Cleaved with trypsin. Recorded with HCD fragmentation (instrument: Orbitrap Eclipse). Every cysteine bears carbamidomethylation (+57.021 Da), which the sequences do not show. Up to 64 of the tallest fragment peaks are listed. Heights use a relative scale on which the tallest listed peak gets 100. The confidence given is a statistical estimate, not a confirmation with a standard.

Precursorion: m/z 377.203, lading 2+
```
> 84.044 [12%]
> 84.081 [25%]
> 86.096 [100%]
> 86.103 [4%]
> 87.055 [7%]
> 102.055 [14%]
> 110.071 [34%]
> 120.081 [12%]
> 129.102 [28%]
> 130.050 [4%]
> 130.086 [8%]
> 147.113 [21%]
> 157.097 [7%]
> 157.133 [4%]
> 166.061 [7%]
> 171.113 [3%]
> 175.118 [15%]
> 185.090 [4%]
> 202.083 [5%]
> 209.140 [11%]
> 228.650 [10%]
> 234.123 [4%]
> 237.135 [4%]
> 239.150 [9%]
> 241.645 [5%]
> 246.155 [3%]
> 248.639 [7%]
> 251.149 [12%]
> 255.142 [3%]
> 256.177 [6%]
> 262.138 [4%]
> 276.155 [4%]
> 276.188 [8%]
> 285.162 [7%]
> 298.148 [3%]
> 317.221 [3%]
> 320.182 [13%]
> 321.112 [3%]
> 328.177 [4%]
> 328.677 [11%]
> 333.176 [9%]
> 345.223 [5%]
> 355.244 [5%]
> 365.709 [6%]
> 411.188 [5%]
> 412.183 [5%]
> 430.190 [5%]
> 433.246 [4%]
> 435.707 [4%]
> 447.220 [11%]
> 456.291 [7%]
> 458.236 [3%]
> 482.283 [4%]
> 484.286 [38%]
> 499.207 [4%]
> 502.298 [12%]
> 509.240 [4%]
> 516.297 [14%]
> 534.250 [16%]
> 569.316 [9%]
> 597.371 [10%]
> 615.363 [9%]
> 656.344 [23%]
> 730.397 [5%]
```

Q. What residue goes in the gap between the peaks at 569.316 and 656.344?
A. Difference 87.028, in line with serine (S) (residue mass 87.032).

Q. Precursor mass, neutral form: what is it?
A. Taking the proton mass 1.00728 off the m/z and then multiplying by 2 gives 752.391 Da.

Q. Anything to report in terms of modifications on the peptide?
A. Nope.

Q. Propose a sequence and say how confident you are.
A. PSSHVAR
How sure: very strong, 99%

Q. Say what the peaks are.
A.
110.071	Imm-H
157.097	a2
175.118	y1
185.090	b2
241.645	y4^2
246.155	y2
276.155	y5-H2O^2
285.162	y5^2
328.677	y6^2
345.223	y3
482.283	y4
569.316	y5
656.344	y6

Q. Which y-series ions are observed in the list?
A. y1, y2, y3, y4, y5 and y6.

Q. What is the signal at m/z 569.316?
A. Identity of m/z 569.316: y5 - the last 5 residues (SHVAR), charge 1+.

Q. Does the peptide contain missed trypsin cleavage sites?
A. No.

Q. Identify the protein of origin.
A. EMILIN-2 (I79_019976, G3I8U4), residues 644 to 650 (other genes whose proteins hold it: 3).